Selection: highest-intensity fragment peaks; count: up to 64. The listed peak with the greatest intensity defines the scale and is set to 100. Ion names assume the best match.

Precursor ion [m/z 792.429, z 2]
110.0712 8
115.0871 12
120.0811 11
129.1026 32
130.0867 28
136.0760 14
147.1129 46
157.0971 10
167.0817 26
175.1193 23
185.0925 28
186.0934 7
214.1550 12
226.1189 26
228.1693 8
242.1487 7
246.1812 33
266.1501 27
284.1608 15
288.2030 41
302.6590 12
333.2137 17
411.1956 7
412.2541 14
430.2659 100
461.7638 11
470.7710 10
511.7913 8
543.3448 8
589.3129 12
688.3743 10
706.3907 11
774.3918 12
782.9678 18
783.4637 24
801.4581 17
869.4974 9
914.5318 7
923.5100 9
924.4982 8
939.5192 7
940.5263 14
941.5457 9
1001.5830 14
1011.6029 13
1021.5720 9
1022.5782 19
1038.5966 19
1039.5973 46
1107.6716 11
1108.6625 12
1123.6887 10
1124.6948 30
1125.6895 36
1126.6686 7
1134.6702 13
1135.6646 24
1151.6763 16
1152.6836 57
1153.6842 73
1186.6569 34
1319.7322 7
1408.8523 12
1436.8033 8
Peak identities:
| m/z | ion |
|---|---|
| 175.1193 | y(1) |
| 242.1487 | a(3) |
| 288.2030 | y(2) |
| 589.3129 | y(4) |
| 688.3743 | y(5) |
| 706.3907 | y(12)^2+ |
| 783.4637 | y(6)-H2O |
| 801.4581 | y(6) |
| 914.5318 | y(7) |
| 1001.5830 | y(8) |
| 1186.6569 | y(10) |
Peptide call: ATPQGQSILVWDLR
ID confidence: 99%
Other contenders: none
Modifications: none | Chemical formula: C71H114N20O21 | Calculated monoisotopic mass: 1582.8467 Da | Bonds covered: 9 of 13 | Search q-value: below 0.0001 | Source protein: Neurogenic locus notch protein (EmuJ_000343000, A0A068XZS4) | Position in protein: 2767-2780 | Organism: Echinococcus multilocularis | Order taken from the database: A1-T2, P3-Q4, G5-Q6, W11-D12
Likely co-fragmented peptide: QILDRLEAVIPSVK (2+, m/z 790.97): y(1) 147.1129, y(2) 246.1812, y(3) 333.2137, y(4) 430.2659, b(8) 939.5192, b(9) 1038.5966, b(10) 1151.6763

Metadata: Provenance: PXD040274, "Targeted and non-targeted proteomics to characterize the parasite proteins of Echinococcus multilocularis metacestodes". The sample analysed here came from Echinococcus multilocularis. Recorded for this sample: material: metacestode vesicle tissue; method: nanoLC C18, Q Exactive, data-dependent label-free. Proteolytic enzyme: trypsin. Frag. method: HCD.